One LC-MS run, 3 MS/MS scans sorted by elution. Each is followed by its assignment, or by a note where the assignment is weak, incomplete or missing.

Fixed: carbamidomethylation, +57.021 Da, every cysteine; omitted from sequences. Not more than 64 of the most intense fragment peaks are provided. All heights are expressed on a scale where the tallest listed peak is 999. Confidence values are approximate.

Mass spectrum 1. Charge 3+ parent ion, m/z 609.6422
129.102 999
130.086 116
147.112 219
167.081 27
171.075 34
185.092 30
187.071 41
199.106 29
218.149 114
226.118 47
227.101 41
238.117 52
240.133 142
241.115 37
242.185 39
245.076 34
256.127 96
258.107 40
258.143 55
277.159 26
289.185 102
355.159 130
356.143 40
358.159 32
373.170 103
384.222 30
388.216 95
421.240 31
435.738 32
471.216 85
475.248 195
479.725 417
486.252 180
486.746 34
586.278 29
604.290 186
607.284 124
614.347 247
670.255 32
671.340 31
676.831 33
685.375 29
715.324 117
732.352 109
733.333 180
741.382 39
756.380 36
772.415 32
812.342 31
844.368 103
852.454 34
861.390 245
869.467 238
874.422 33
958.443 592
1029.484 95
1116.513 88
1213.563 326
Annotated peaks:
| m/z | ion |
|---|---|
| 147.112 | y1 +K |
| 218.149 | y2 +A |
| 289.185 | y3 +A |
| 475.248 | y5 +GE |
| 604.290 | y6 +E |
| 733.333 | y7 +Q[Deamidated] |
| 861.390 | y8 +Q |
| 958.443 | y9 +P |
| 479.725 | y9²⁺ |
| 1029.484 | y10 +A |
| 1116.513 | y11 +S |
| 1213.563 | y12 +P |
| 607.284 | y12²⁺ |
| 258.143 | b2 +KE |
| 373.170 | b3 +D |
| 486.252 | b4 +L |
| 614.347 | b5 +K |
| 869.467 | b8 +PSA |
| 676.831 | b12²⁺ |
| 129.102 | y1-H2O |
| 130.086 | y1-NH3 |
| 586.278 | y6-H2O |
| 715.324 | y7-H2O |
| 844.368 | y8-NH3 |
| 471.216 | y9-NH3²⁺ |
| 240.133 | b2-H2O |
| 241.115 | b2-NH3 |
| 355.159 | b3-H2O |
| 356.143 | b3-NH3 |
| 167.081 | internal-PS-H2O |
| 185.092 | internal-PS |
| 187.071 | internal-EG |
| 226.118 | internal-PQ |
| 238.117 | internal-PSA-H2O |
| 242.185 | internal-LK |
| 245.076 | internal-ED |
| 256.127 | internal-PSA |
| 258.107 | internal-QQ[Deamidated] |
| 358.159 | internal-EDL |
| 384.222 | internal-KPSA |
Suggested sequence: KEDLKPSAPQQ[Deamidated]EGEAAK, 70%; alternatively KEDLKPSAPQ[Deamidated]QEGEAAK, 25%
Observed mass: 1825.905 Da

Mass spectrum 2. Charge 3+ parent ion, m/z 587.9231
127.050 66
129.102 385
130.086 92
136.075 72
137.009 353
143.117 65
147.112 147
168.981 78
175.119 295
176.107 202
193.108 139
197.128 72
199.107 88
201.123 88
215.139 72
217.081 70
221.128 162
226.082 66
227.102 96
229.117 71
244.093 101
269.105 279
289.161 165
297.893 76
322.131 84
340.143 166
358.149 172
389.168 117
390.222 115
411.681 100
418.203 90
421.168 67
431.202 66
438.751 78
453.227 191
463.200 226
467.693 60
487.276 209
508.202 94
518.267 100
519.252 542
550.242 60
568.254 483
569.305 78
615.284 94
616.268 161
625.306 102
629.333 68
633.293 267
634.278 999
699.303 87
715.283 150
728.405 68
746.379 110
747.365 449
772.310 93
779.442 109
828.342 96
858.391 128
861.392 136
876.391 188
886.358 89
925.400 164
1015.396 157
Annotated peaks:
| m/z | ion |
|---|---|
| 175.119 | y1 +R |
| 289.161 | y2 +N |
| 418.203 | y3 +Q[Deamidated] |
| 519.252 | y4 +T |
| 634.278 | y5 +D |
| 747.365 | y6 +I |
| 269.105 | b2 +HM |
| 340.143 | b3 +A |
| 453.227 | b4 +L |
| 568.254 | b5 +D |
| 715.283 | b6 +M[Oxidation] |
| 358.149 | b6²⁺ |
| 772.310 | b7 +G |
| 886.358 | b8 +N |
| 1015.396 | b9 +E |
| 508.202 | b9²⁺ |
| 616.268 | y5-H2O |
| 858.391 | y7-H2O |
| 322.131 | b3-H2O |
| 550.242 | b5-H2O |
| 201.123 | internal-LD-CO |
| 217.081 | internal-DT |
| 226.082 | internal-NE-H2O |
| 229.117 | internal-LD |
| 244.093 | internal-NE |
Suggested sequence: HMALDM[Oxidation]GNEIDTQ[Deamidated]NR, 90%; alternatively HMALDM[Oxidation]GNEIDTQN[Deamidated]R, 5%
Mods: oxidation on M6 and deamidation on Q13
Cleavages seen: 13 of 14
Observed mass: 1760.747 Da

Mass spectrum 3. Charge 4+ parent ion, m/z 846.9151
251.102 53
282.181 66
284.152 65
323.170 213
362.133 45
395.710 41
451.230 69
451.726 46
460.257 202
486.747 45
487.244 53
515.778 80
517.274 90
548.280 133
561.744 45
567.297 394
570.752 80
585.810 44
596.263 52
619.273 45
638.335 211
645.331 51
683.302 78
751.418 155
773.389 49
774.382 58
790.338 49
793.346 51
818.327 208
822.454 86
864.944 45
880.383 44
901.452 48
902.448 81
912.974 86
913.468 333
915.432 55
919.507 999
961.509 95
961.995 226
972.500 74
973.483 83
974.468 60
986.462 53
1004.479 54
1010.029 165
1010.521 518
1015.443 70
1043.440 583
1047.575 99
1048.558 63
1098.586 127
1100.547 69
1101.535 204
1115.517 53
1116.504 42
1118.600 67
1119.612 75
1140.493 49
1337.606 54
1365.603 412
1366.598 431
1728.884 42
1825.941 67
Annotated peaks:
| m/z | ion |
|---|---|
| 567.297 | y5 |
| 284.152 | y5²⁺ |
| 638.335 | y6 +A |
| 751.418 | y7 +L |
| 822.454 | y8 +A |
| 919.507 | y9 +P |
| 460.257 | y9²⁺ |
| 1047.575 | y10 +Q |
| 1118.600 | y11 +A |
| 1728.884 | y16 |
| 864.944 | y16²⁺ |
| 1825.941 | y17 +P |
| 913.468 | y17²⁺ |
| 961.995 | y18²⁺ +P |
| 1010.521 | y19²⁺ +P |
| 251.102 | b2 +YS |
| 818.327 | b7 |
| 1043.440 | b10 +PGA |
| 1140.493 | b11 +P |
| 570.752 | b11²⁺ |
| 619.273 | b12²⁺ +P |
| 1365.603 | b13 +Q |
| 683.302 | b13²⁺ |
| 515.778 | y10-NH3²⁺ |
| 362.133 | b3-H2O |
| 561.744 | b11-H2O²⁺ |
| 790.338 | a7 |
| 1015.443 | a10 |
| 1337.606 | a13 |
| 282.181 | internal-PAL |
| 323.170 | internal-PPQ |
| 517.274 | internal-PPQPP |
| 548.280 | internal-PGAPPQ |
| 1119.612 | y11 13C |
| 1366.598 | b13 13C |
Suggested sequence: YSEATEHPGAPPQPPPPQQ[Deamidated]QQAQPALAPHSAR, 25%; alternatively YSEATEHPGAPPQPPPPQQQ[Deamidated]QAQPALAPHSAR, 25%; alternatively YSEATEHPGAPPQPPPPQ[Deamidated]QQQAQPALAPHSAR, 25%; alternatively YSEATEHPGAPPQPPPPQQQQ[Deamidated]AQPALAPHSAR, 20%
Observed mass: 3383.631 Da

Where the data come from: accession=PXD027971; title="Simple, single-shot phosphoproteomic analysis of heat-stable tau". The study covers Macaca mulatta and Rattus norvegicus. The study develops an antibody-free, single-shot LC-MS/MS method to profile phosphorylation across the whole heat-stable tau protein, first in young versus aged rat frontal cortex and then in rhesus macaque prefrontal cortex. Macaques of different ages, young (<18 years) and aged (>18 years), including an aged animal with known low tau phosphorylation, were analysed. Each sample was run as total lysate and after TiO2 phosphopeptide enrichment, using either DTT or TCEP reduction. Conditions of this sample: material: dorsolateral prefrontal cortex; time: 15.5 years of age; age group: young; extract: heat-stable fraction, total lysate (unenriched). The proteins underwent trypsin digestion. Acquired on Q Exactive.